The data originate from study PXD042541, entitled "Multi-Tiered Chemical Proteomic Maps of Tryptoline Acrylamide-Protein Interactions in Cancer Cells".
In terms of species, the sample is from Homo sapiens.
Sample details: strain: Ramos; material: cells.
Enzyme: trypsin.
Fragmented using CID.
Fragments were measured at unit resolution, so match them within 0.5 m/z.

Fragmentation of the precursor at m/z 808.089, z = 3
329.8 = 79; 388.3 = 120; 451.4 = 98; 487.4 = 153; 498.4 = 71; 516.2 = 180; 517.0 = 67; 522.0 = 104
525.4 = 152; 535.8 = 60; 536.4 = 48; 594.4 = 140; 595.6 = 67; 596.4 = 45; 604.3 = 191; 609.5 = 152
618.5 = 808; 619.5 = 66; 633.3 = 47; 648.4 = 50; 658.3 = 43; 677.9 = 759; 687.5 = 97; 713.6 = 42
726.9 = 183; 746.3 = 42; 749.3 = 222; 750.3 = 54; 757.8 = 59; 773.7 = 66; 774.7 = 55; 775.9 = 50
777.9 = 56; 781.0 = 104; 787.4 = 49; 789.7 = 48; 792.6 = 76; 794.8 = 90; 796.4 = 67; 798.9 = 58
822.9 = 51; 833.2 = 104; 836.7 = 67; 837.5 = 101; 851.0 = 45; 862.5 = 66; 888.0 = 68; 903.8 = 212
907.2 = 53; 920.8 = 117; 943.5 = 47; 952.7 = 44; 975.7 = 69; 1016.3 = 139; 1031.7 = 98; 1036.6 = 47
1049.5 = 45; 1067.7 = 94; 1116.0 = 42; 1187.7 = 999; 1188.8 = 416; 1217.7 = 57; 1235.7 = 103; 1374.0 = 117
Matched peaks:
- 388.3: y3
- 525.4: b6++
- 594.4: y10++
- 618.5: b7++
- 648.4: y5
- 677.9: y14+++
- 687.5: y11++
- 726.9: y15+++
- 781.0: b10++
- 837.5: b11++
- 862.5: y7
- 888.0: b12++
- 903.8: y12++
- 943.5: b13-H2O++
- 952.7: b13++
- 975.7: y8
- 1016.3: y14++
- 1031.7: b6-H2O
- 1049.5: b6
- 1067.7: b15++
- 1187.7: y10
- 1188.8: y10 iso1
- 1217.7: b7-H2O
- 1235.7: b7
First choice: EDFPQK[TMTpro]WPDLLTEMVNR
How sure: very high
Mods: a TMTpro tag on K6
Calculated mass: 2421.2323 Da
Bonds covered: 12 of 16
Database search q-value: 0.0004
From protein: Exportin-2 (CSE1L, P55060)
Order not fixed by the main ion series: E1-D2, P4-Q5, P8-D9, N16-R17